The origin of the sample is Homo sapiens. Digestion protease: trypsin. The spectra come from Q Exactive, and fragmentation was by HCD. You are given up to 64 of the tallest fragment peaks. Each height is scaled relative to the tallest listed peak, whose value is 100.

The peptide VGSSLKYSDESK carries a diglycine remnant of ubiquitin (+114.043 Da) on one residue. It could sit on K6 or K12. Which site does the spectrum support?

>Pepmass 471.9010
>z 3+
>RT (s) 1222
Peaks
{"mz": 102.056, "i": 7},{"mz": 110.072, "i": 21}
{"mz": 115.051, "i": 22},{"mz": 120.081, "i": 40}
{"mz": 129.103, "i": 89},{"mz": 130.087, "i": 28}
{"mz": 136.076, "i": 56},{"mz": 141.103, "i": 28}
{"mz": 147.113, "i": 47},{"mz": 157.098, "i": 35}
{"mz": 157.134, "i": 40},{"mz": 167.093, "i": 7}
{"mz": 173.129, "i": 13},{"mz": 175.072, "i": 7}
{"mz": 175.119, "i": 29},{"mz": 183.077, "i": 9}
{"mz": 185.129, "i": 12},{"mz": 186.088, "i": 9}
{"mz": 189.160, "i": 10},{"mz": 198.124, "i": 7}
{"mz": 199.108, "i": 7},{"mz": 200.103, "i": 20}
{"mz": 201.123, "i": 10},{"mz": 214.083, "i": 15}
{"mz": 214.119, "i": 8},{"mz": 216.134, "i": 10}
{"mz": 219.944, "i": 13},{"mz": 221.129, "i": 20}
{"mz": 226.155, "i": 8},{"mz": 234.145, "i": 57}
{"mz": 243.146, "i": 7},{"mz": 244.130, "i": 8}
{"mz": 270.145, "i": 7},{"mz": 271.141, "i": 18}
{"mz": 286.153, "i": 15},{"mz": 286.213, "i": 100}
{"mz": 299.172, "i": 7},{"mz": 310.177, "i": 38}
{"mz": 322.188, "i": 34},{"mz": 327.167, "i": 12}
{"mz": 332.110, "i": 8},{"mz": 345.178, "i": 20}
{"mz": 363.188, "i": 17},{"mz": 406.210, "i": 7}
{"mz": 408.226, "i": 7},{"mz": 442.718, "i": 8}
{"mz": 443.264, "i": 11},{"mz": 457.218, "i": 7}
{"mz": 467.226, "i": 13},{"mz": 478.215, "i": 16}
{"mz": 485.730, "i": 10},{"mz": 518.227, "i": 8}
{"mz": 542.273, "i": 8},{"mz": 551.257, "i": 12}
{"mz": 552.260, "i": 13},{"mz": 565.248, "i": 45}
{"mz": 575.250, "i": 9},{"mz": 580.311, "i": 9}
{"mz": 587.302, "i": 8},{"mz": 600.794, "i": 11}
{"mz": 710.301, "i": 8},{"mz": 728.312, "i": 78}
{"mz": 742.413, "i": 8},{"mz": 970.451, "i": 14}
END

K6 accounts for y1 at 147.113, y2 at 234.145 and y6 at 728.312, which K12 cannot do. Modification site K6, peptide VGSSLK[+114.0429]YSDESK.

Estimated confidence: 0.99
Ion assignments: 102.056 imm E, 129.103 a2, 130.087 y1-17, 136.076 imm Y, 147.113 y1, 157.098 b2, 173.129 internal SL-28, 175.072 internal SS, 201.123 internal SL, 216.134 a3, 234.145 y2, 244.130 b3, 332.110 internal SDE, 345.178 y3-18, 363.188 y3, 406.210 internal K[+114.0429]Y, 443.264 internal SLK[+114.0429], 478.215 y4, 485.730 y7^2, 542.273 y8^2, 565.248 y5, 710.301 y6-18, 728.312 y6, 970.451 y7